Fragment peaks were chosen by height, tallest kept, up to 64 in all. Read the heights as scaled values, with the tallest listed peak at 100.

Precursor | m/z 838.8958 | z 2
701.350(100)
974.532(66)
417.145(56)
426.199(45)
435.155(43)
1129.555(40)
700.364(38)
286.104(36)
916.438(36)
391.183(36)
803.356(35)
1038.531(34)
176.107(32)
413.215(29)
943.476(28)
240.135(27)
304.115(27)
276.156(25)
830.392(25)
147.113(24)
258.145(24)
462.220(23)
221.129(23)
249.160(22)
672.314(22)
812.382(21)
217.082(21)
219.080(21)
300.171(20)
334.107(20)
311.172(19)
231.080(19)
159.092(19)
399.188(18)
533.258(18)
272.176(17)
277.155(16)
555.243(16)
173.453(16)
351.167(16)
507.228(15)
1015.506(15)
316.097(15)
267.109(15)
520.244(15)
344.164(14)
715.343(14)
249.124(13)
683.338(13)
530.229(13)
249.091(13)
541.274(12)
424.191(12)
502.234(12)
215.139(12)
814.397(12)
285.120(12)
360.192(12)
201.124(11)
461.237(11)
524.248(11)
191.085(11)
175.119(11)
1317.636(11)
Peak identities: 147.113 = y1, 159.092 = imm(W), 191.085 = a2, 219.080 = b2, 240.135 = int PAA, 258.145 = y2-H2O, 276.156 = y2, 286.104 = int SDT-H2O, 304.115 = int SDT, 311.172 = int PAAA, 316.097 = b3-H2O, 334.107 = b3, 391.183 = y3, 417.145 = b4-H2O, 426.199 = int PAAAN[Deamidated], 435.155 = b4, 462.220 = y4, 530.229 = b5-H2O, 533.258 = y5, 555.243 = int PAAAN[Deamidated]E, 683.338 = y7-H2O, 701.350 = y7, 812.382 = y8-H2O, 830.392 = y8, 943.476 = y9, 1129.555 = y10
What it could be: {"MSDTIWLEPAAAN[Deamidated]EK": "99%"}
Precursor error: +0.4 ppm
Share of listed intensity explained: 50%
Bond coverage: 12 of 14
From protein: Complement resistance protein TraT (HMPREF0397_0203, D5RAG8)
Organism: Fusobacterium nucleatum

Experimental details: Organism(s): Fusobacterium nucleatum subsp. nucleatum ATCC 23726. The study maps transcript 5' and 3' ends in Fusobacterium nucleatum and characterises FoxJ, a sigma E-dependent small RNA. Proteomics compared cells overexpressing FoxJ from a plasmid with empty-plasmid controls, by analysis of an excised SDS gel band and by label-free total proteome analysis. Experimental condition: strain: ATCC 23726; material: cells; genome: NZ_CP028109.1. Proteolysis: trypsin. Spectra from Orbitrap Fusion, fragmentation method HCD.